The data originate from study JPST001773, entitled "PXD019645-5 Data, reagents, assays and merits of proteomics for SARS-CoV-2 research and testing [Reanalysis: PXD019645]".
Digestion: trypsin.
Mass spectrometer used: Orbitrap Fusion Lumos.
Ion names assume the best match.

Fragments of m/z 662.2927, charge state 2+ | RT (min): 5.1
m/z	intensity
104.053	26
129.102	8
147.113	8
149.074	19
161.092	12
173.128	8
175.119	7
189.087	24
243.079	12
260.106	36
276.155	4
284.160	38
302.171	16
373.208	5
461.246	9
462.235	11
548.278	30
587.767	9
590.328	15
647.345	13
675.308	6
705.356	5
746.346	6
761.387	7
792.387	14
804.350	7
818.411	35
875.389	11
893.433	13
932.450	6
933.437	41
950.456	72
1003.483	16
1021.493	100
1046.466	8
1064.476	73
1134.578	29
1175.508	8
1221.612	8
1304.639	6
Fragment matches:
* 175.12 = y1
* 461.25 = y4
* 548.28 = y5
* 647.35 = y6
* 761.39 = y7
* 818.41 = y8
* 933.44 = y9
* 1064.48 = y10
* 260.11 = b2
* 1046.47 = y10-H2O
* 1175.51 = y11-NH3
* 587.77 = y11-H2O++
* 243.08 = b2-NH3
* 104.05 = imm M
Possible identities:
1. MQMDGNVSGTQR, probability 99%
PTMs: none
Error: +0.1 ppm
Bonds covered: 8 of 11
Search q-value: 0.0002
Neutral mass: 1322.571 Da
Order not shown by the fragments: M1-Q2, G9-Q11